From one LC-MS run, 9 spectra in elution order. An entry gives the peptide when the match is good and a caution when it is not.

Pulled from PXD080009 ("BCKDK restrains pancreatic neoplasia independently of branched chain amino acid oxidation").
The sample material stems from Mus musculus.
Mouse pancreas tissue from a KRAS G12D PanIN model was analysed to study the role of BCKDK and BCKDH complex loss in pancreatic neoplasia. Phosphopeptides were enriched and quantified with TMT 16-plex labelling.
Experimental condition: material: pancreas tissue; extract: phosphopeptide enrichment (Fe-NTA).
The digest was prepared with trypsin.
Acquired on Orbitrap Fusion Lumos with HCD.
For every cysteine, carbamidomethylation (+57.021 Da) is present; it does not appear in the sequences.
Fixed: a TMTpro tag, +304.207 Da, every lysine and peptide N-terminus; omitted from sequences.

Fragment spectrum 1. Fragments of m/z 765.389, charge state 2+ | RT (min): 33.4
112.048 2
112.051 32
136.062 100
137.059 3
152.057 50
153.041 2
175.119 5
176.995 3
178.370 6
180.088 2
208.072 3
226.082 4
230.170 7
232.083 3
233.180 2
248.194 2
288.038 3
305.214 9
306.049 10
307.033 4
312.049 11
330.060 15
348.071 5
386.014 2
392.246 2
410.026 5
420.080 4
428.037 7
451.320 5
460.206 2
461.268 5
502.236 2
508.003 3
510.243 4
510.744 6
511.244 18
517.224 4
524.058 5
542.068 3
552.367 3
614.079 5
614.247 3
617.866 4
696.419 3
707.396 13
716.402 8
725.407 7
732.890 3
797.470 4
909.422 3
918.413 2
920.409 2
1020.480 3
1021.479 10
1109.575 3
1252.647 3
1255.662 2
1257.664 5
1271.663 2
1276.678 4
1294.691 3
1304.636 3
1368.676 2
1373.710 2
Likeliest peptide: SS[Phospho]SSTGSTK 55% or SSSS[Phospho]TGSTK 15% or SSS[Phospho]STGSTK 15% or something unlisted 15%
Localization is not certain.
Ion assignments under the best match:
ion	m/z
whole tag	305.21
precursor-H3PO4^2	716.40
y1	451.32
b2-H3PO4	461.27
y5	797.47
y2	552.37
y4	696.42
b1	392.25

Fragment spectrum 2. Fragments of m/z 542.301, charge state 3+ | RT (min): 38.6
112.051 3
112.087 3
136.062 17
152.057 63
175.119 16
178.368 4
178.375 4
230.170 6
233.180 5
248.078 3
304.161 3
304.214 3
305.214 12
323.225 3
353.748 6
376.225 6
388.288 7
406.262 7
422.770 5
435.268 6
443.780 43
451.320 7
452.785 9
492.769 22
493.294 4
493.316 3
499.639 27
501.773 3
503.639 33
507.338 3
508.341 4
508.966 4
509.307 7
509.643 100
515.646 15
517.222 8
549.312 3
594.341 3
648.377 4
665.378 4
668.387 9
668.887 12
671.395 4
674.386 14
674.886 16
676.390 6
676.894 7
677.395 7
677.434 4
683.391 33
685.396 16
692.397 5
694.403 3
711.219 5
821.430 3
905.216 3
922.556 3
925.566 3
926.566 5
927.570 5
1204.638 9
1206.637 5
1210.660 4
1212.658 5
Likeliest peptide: TTSAS[Phospho]SVKR 55% or TTSASS[Phospho]VKR 45%
Localization is not certain.
Ion assignments under the best match:
ion	m/z
precursor-H3PO4^3	509.64
y1	175.12
whole tag	305.21
b1	406.26
y3^2	353.75
b4	665.38
b3	594.34
Imm-R-NH3	112.09
b6-H3PO4	821.43
y2^2	304.21

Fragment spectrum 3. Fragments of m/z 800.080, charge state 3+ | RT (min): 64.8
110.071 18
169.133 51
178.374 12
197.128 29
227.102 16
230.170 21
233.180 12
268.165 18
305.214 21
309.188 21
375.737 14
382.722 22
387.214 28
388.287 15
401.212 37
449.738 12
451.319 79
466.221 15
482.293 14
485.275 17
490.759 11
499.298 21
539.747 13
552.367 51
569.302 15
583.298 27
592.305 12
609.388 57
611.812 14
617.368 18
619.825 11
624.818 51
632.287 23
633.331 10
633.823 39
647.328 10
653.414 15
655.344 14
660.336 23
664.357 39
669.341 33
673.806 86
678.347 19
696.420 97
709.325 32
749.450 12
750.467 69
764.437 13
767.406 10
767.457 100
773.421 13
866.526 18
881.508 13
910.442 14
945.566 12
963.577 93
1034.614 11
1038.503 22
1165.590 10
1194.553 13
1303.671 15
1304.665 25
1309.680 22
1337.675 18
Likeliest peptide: RSS[Phospho]FSEGQTAPVASGTK 60% or RS[Phospho]SFSEGQTAPVASGTK 35%
Localization is not certain.
Ion assignments under the best match:
ion	m/z
y5	767.46
y4	696.42
y7	963.58
b9-H2O^2	673.81
y1	451.32
y3	609.39
int. PV-CO	169.13
y2	552.37
b9-H3PO4^2	633.82
b10-H3PO4^2	669.34
b10-H2O^2	709.33
int. PV	197.13
b8-H3PO4^2	583.30
b8^2	632.29
b4-H3PO4^2	382.72
b3-H3PO4^2	309.19
whole tag	305.21
b3-H3PO4	617.37
b10-H3PO4	1337.68
y6	866.53
int. APV	268.17
b5-H2O^2	466.22
y7^2	482.29
b6^2	539.75
b4-H3PO4	764.44
y5-H2O	749.45
y7-H2O	945.57
y8	1034.61
b6-H3PO4^2	490.76
b8-H3PO4	1165.59

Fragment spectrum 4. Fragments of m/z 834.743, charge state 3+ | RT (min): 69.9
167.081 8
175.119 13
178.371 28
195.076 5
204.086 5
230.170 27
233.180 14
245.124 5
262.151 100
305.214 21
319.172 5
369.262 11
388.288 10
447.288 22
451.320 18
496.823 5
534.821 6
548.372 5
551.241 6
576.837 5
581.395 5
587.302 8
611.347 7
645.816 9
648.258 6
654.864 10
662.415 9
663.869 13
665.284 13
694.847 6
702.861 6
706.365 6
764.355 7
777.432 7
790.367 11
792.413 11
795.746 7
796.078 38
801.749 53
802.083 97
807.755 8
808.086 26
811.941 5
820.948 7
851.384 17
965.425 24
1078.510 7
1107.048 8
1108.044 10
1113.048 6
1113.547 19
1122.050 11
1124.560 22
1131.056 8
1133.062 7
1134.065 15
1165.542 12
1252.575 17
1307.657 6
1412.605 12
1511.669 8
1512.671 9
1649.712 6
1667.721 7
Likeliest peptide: KSS[Phospho]VCSSLNSVNSSDSR 80% or KS[Phospho]SVCSSLNSVNSSDSR 20%
Localization is not certain.
Ion assignments under the best match:
ion	m/z
y2	262.15
precursor-H3PO4^3	802.08
y9	965.43
b3-H3PO4^2	447.29
whole tag	305.21
y12	1252.58
y8	851.38
y6	665.28
y1	175.12
b7-H3PO4^2	663.87
y13	1412.61
y11	1165.54
b1^2	369.26
y14 iso1	1512.67
y14	1511.67
y16-H3PO4	1667.72
y7	764.36
b9-H3PO4^2	777.43
y10	1078.51
b10-H3PO4^2	820.95
y6-NH3	648.26
y5	551.24
b5-H3PO4^2	576.84
y2-NH3	245.12
b4-H3PO4^2	496.82

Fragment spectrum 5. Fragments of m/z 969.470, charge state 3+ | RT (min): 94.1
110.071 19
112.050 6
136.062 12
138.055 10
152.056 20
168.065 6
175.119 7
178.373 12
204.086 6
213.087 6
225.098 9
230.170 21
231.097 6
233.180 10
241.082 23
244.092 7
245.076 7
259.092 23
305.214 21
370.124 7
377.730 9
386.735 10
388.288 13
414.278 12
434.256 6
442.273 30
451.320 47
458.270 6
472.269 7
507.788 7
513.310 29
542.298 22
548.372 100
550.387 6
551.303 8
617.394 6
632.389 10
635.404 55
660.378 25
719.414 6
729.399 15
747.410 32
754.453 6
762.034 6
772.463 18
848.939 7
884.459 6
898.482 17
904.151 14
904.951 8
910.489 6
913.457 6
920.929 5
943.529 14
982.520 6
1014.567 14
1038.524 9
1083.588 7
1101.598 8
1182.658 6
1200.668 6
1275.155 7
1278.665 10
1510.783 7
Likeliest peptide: HAFSPVASVES[Phospho]AS[Phospho]GETLHSPK 35% or HAFSPVASVESAS[Phospho]GET[Phospho]LHSPK 30% or HAFSPVASVES[Phospho]ASGET[Phospho]LHSPK 30%
Localization is not certain.
Ion assignments under the best match:
ion	m/z
y2	548.37
y3	635.40
y1	451.32
b4	747.41
b1	442.27
b2	513.31
b3	660.38
b8-H2O^2	542.30
whole tag	305.21
Imm-H	110.07
y4	772.46
b4-H2O	729.40
b6	943.53
b7	1014.57
a1	414.28
y4^2	386.74
a3	632.39
y4-H2O^2	377.73
int. HS	225.10
b8	1101.60
b8^2	551.30
b6^2	472.27
b7^2	507.79
b8-H2O	1083.59
y3-H2O	617.39
b9	1200.67
a4	719.41
int. ET-H2O	213.09
b9-H2O	1182.66
y4-H2O	754.45
int. ET	231.10

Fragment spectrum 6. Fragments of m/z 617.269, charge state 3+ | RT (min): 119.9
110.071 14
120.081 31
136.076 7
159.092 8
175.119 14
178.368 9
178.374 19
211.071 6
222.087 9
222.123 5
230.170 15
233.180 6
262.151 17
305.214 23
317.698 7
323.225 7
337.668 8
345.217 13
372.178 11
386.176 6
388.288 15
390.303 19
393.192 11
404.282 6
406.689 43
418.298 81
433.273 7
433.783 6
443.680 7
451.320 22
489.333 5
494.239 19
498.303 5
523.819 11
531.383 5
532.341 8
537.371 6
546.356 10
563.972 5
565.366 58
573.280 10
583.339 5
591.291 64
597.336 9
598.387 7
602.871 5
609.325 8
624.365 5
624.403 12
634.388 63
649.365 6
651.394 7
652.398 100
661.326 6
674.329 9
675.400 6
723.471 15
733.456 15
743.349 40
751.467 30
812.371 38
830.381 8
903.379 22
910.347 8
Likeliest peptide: LFSVCS[Phospho]T[Phospho]PTMSR 99%
Modifications: phosphorylation on S6 and phosphorylation on T7
Share of listed intensity explained: 56%
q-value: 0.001
Ion assignments:
ion	m/z
b3	652.40
b1	418.30
y5	591.29
b3-H2O	634.39
b2	565.37
Imm-F	120.08
b4	751.47
whole tag	305.21
y4	494.24
a1	390.30
y2	262.15
a4	723.47
b4-H2O	733.46
y1	175.12
a3	624.40
y3	393.19
y5-H2O	573.28
y6-H3PO4	674.33
y6-H3PO4^2	337.67
a2	537.37

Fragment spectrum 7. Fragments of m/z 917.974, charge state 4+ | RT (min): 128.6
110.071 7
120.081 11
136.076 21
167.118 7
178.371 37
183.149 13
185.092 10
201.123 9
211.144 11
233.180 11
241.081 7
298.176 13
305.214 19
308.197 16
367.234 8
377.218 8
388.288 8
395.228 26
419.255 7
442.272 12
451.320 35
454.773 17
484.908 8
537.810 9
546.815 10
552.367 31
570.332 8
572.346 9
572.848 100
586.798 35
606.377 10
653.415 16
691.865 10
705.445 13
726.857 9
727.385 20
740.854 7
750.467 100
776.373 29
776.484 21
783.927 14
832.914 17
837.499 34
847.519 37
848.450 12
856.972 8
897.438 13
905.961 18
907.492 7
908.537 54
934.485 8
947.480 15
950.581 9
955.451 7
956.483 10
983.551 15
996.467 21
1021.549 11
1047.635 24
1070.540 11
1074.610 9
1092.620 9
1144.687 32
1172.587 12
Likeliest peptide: HQVRT[Phospho]PS[Phospho]PLALEDTVELSSPPLSPTTK 99%
Modifications: phosphorylation on T5 and phosphorylation on S7
Share of listed intensity explained: 71%
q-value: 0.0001
Ion assignments:
ion	m/z
y4	750.47
y8^2	572.85
b5-H3PO4	908.54
y1	451.32
b7-H3PO4^2	586.80
y5	837.50
y8	1144.69
y2	552.37
b10^2	776.37
int. SPPL	395.23
y7	1047.64
b14-H2O^2	996.47
b10-H3PO4^2	727.39
whole tag	305.21
b13-H3PO4^2	905.96
b11^2	832.91
b5-H3PO4^2	454.77
y3	653.42
int. PPL	308.20
b11-H3PO4^2	783.93
int. PLS	298.18
int. PL-CO	183.15
b12^2	897.44
b1	442.27
b7-H3PO4	1172.59
b12-H3PO4^2	848.45
int. PL	211.14
b16-H3PO4^2	1070.54
b14-H3PO4^2	956.48
int. SP	185.09
b9-H3PO4^2	691.87
int. TV	201.12
y6	950.58
b2	570.33
Imm-H	110.07
b9^2	740.85
y5^2	419.26

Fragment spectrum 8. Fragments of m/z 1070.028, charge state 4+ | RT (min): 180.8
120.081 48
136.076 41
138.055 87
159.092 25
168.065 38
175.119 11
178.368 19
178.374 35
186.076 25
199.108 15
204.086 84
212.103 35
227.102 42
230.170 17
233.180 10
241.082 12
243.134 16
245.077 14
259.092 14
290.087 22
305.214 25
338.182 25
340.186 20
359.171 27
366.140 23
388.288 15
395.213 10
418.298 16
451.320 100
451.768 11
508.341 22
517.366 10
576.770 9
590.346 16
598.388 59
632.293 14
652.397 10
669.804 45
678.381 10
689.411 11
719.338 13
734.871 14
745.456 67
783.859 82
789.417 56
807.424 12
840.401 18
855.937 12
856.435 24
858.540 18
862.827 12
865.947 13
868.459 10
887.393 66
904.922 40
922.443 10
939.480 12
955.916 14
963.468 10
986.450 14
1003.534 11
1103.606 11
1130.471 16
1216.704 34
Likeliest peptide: SRGS[Phospho]DPPAADVEIEYVTEEPEIYEPNFIFFK 70% or S[Phospho]RGSDPPAADVEIEYVTEEPEIYEPNFIFFK 20%
Localization is not certain.
Ion assignments under the best match:
ion	m/z
y1	451.32
b12^2	783.86
y3	745.46
b5	887.39
y2	598.39
b5-H3PO4	789.42
Imm-F	120.08
b10^2	669.80
int. EP	227.10
Imm-Y	136.08
b14^2	904.92
int. PN	212.10
y7	1216.70
int. PNF	359.17
whole tag	305.21
b14-H3PO4^2 iso1	856.44
int. PEI	340.19
y4	858.54
b13^2	840.40
int. EI	243.13
int. EP-CO	199.11
int. EE	259.09
b12-H3PO4^2	734.87
b15^2	986.45
int. PEIYE	632.29
b11^2	719.34
b14-H3PO4^2	855.94
int. EE-H2O	241.08
b5-H3PO4^2	395.21
b8^2	576.77

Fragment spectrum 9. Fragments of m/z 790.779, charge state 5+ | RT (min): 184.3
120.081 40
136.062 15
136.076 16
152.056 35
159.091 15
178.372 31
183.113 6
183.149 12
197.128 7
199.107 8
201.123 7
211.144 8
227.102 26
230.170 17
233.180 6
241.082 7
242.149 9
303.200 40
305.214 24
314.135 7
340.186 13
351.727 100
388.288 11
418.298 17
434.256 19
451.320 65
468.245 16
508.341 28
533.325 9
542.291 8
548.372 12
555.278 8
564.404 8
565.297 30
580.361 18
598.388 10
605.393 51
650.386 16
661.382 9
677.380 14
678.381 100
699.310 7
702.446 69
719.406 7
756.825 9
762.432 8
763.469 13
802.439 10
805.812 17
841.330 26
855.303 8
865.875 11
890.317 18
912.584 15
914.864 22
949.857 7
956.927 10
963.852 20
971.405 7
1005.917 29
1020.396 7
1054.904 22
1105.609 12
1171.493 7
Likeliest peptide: LDS[Phospho]ETES[Phospho]DHDDAFLSIMSPEIQLPLPPGK 40% or LDS[Phospho]ET[Phospho]ESDHDDAFLSIMSPEIQLPLPPGK 30% or LDSET[Phospho]ES[Phospho]DHDDAFLSIMSPEIQLPLPPGK 15%
Localization is not certain.
Ion assignments under the best match:
ion	m/z
y4^2	351.73
int. PEIQLP	678.38
y4	702.45
y1	451.32
y3	605.39
Imm-F	120.08
y3^2	303.20
y2	508.34
b12-H3PO4^2	841.33
int. PE	227.10
whole tag	305.21
b15-H2O^2	1054.90
b13-H3PO4^2	914.86
b13^2	963.85
b12^2	890.32
b1	418.30
b11-H3PO4^2	805.81
int. PEIQ	468.25
y6	912.58
int. PEI	340.19
int. LP-CO	183.15
b2	533.33
int. IQ	242.15
int. LP	211.14
int. PE-CO	199.11
int. SPE	314.14
b14^2	1020.40
int. LS	201.12
b14-H3PO4^2	971.41
int. LS-H2O	183.11